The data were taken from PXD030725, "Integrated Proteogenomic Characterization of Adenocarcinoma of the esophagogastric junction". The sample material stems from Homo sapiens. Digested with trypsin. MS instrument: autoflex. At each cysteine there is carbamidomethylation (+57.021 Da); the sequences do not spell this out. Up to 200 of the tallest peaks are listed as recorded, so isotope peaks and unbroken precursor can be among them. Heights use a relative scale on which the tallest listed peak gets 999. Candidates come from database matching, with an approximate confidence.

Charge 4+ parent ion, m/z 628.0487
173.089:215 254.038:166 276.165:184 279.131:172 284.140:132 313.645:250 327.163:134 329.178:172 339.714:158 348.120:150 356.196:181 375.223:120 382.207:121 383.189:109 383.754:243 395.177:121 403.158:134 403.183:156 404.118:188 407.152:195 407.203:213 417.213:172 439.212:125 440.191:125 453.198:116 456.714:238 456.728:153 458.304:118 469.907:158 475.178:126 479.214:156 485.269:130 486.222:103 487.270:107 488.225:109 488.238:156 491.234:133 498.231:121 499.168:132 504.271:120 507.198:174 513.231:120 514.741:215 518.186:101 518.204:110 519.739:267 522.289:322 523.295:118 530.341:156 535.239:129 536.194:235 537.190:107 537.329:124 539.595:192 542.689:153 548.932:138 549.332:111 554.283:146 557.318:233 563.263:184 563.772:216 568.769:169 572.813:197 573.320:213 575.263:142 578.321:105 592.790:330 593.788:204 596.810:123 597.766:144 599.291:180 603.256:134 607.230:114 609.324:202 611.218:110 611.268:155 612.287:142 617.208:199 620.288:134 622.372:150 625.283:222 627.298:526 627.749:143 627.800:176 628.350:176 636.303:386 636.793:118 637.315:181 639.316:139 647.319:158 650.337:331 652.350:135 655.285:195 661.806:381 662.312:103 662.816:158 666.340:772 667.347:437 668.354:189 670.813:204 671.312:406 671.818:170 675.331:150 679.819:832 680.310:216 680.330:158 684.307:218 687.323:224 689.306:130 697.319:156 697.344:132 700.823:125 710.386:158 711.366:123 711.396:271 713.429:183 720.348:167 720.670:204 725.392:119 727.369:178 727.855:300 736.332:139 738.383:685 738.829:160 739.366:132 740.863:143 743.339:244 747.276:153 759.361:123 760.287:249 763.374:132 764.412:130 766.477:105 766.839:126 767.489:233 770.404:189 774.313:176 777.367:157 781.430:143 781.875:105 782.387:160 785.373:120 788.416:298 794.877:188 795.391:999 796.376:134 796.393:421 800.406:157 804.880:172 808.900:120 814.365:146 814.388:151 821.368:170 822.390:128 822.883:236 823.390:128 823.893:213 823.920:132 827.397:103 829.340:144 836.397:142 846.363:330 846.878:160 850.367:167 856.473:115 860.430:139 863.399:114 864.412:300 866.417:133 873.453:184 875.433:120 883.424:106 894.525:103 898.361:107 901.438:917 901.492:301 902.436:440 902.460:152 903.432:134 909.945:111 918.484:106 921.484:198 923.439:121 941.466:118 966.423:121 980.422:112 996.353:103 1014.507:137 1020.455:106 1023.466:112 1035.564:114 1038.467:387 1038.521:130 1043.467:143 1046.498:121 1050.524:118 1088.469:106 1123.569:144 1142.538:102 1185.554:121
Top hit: NHHVHLYPWSSLDGAEGSFDIK (almost certain)
PTMs: none | Chemical formula: C114H161N31O34 | Monoisotopic mass: 2508.1822 Da | Precursor mass error: -6.6 ppm | Bonds covered: 15 of 21 | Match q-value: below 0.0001 | Neutral mass: 2508.166 Da
Annotated peaks: 375.223 -> y3, 522.289 -> y4, 609.324 -> y5, 666.340 -> y6, 795.391 -> y7, 866.417 -> y8, 923.439 -> y9, 1038.467 -> y10, 519.739 -> y10(2+), 804.880 -> y15(2+), 488.238 -> b4, 625.283 -> b5, 738.383 -> b6, 901.438 -> b7, 592.790 -> b9(2+), 636.303 -> b10(2+), 679.819 -> b11(2+), 491.234 -> b12(3+), 822.390 -> b14(2+), 504.271 -> y4-18, 777.367 -> y7-18, 1020.455 -> y10-18, 796.376 -> y15-17(2+), 883.424 -> b7-18, 670.813 -> b11-18(2+), 671.312 -> b11-17(2+), 727.369 -> b12-18(2+), 727.855 -> b12-17(2+), 785.373 -> b13-17(2+), 710.386 -> a6, 403.183 -> int SSLD, 407.152 -> int GSFD, 523.295 -> y4 M+1, 667.347 -> y6 M+1, 668.354 -> y6 M+2, 671.818 -> b11-17(2+) M+1, 796.393 -> y7 M+1, 902.436 -> b7 M+1, 903.432 -> b7 M+2